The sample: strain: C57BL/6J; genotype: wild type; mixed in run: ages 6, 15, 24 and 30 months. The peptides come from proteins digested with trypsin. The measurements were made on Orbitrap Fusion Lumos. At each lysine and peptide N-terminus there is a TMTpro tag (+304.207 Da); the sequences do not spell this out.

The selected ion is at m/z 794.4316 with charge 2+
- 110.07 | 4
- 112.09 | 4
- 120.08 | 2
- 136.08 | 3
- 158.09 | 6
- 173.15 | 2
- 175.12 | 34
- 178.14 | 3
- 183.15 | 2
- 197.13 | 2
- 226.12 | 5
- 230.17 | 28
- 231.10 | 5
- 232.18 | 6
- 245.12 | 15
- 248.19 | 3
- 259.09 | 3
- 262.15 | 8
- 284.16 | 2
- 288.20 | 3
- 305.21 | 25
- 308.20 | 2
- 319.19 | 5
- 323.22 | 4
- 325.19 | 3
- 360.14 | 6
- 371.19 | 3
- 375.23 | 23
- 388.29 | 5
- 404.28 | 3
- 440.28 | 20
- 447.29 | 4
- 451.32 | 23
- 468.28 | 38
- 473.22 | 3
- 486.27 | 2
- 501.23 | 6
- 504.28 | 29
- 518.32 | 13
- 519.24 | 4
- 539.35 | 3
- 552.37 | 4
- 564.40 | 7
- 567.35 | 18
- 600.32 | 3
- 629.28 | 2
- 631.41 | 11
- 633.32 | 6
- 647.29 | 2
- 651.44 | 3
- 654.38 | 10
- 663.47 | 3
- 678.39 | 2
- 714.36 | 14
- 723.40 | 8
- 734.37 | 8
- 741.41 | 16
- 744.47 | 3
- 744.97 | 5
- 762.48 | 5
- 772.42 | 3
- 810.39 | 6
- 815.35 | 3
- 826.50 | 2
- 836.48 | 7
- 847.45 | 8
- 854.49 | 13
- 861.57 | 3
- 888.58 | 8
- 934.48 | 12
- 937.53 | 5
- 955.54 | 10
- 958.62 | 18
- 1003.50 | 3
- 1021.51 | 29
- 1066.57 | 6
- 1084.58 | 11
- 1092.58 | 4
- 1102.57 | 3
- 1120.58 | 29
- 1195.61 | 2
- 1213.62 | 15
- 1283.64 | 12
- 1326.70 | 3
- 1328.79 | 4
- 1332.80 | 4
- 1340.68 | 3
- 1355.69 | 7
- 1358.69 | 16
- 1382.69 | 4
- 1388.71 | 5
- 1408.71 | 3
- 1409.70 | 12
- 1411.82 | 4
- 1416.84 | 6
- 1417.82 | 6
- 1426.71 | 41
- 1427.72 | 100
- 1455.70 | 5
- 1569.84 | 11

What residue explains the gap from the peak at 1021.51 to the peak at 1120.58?
The spacing of 99.07 matches valine (V), whose residue mass is 99.07.

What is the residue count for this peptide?
It has 11 residues.

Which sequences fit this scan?
YVSSLTEEISR
Certainty: high, 99%

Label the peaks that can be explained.
* 175.12 = y1 +R
* 262.15 = y2 +S
* 375.23 = y3 +I
* 504.28 = y4 +E
* 633.32 = y5 +E
* 734.37 = y6 +T
* 847.45 = y7 +L
* 934.48 = y8 +S
* 1021.51 = y9 +S
* 1120.58 = y10 +V
* 468.28 = b1 +Y
* 567.35 = b2 +V
* 654.38 = b3 +S
* 741.41 = b4 +S
* 854.49 = b5 +L
* 955.54 = b6 +T
* 1084.58 = b7 +E
* 1213.62 = b8 +E
* 1326.70 = b9 +I
* 158.09 = y1-NH3
* 245.12 = y2-NH3
* 486.27 = y4-H2O
* 1003.50 = y9-H2O
* 1102.57 = y10-H2O
* 723.40 = b4-H2O
* 836.48 = b5-H2O
* 937.53 = b6-H2O
* 1066.57 = b7-H2O
* 1195.61 = b8-H2O
* 440.28 = a1
* 539.35 = a2
* 826.50 = a5
* 231.10 = TE internal
* 259.09 = EE internal
* 360.14 = TEE internal
* 473.22 = LTEE internal
* 112.09 = imm R-NH3
* 136.08 = imm Y
* 305.21 = tag ion

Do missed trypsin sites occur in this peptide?
No, none.

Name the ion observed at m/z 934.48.
m/z 934.48: y8, the last 8 residues (SLTEEISR), charge 1+.